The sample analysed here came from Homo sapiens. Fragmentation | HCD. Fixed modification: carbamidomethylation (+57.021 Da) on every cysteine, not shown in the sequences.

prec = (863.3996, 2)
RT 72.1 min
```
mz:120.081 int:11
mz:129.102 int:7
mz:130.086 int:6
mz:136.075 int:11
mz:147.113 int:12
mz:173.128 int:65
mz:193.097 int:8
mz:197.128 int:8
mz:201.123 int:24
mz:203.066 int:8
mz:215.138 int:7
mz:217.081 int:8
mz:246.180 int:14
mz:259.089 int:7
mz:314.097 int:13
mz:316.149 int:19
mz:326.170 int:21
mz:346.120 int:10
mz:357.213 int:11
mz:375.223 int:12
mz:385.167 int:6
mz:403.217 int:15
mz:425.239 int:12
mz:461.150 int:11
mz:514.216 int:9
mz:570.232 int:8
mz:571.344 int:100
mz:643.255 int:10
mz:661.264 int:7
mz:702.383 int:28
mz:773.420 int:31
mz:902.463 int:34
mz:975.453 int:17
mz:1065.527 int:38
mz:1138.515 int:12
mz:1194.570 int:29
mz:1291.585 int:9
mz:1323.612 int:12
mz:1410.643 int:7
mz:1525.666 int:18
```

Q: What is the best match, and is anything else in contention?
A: SIDSEEYEAMPVEVK (0.99)

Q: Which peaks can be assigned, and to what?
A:
y1-H2O 129.102
y1-NH3 130.086
immonium Y 136.075
y1 147.113
a2 173.128
int(PV) 197.128
b2 201.123
int(DS) 203.066
int(SE) 217.081
y2 246.180
int(EE) 259.089
b3 316.149
int(PVE) 326.170
y3-H2O 357.213
y3 375.223
b4-H2O 385.167
int(PVEV) 425.239
int(DSEE) 461.150
b5-H2O 514.216
y5 571.344
b6-H2O 643.255
b6 661.264
y6 702.383
y7 773.420
y8 902.463
y9 1065.527
y10 1194.570
y11 1323.612
y12 1410.643
y13 1525.666

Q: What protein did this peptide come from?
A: Acylglycerol kinase, mitochondrial (AGK, Q53H12), residues 384 to 398.

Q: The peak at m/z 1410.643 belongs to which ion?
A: The annotation at m/z 1410.643 is y12, which stands for the last 12 residues (SEEYEAMPVEVK), charge 1+.

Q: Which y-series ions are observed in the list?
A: y1, y2, y3, y5, y6, y7, y8, y9, y10, y11, y12 and y13.